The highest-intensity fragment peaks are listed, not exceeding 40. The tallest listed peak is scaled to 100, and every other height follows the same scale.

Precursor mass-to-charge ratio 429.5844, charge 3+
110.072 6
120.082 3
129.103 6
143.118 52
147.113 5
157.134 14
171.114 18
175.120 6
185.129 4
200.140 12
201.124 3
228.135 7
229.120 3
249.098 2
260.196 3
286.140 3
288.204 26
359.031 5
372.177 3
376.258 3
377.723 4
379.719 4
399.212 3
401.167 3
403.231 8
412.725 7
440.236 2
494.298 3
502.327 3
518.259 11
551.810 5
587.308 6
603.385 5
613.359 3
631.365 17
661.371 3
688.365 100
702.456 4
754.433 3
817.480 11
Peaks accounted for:
| m/z | ion |
|---|---|
| 147.113 | y1 |
| 376.258 | y3 |
| 603.385 | y5 |
| 702.456 | y6 |
| 817.480 | y7 |
| 494.298 | y9++ |
| 551.810 | y10++ |
| 185.129 | b2 |
| 129.103 | y1-H2O |
| 157.134 | a2 |
Candidate: ALDGLDVNITKK
Confidence in the match: highly likely
Close rivals: -
Molecular formula: C56H99N15O19
Mass error: +5.6 ppm
Share of listed intensity explained: 15%
Backbone bonds with an ion: 7 of 11
Protein match: Ferredoxin (MMP0721, Q6LZA8)
Protein positions: 205-216
Organism: Methanococcus maripaludis
Precursor neutral mass: 1285.731 Da
Order taken from the database: A1-L2, G4-L5, N8-I9, T10-K11
Apparently also in the isolation window: AVGLDDLR (2+), giving b2 171.114, y1 175.120, b3 228.135, y2 288.204, y3 403.231, y4 518.259, y6 688.365

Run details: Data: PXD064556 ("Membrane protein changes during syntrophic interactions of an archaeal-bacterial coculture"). Species in the dataset: Nitratidesulfovibrio vulgaris str. Hildenborough and Methanococcus maripaludis S2. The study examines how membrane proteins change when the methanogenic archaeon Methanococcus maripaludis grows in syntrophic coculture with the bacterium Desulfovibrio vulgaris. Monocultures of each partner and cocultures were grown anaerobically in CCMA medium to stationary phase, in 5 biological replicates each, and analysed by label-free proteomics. The sample: material: whole cells; medium: CCMA medium, anaerobic, 37 °C; time: stationary phase. Digestion of the proteins employed trypsin. Fragmentation was carried out by HCD, with Orbitrap Exploris 480 as the instrument.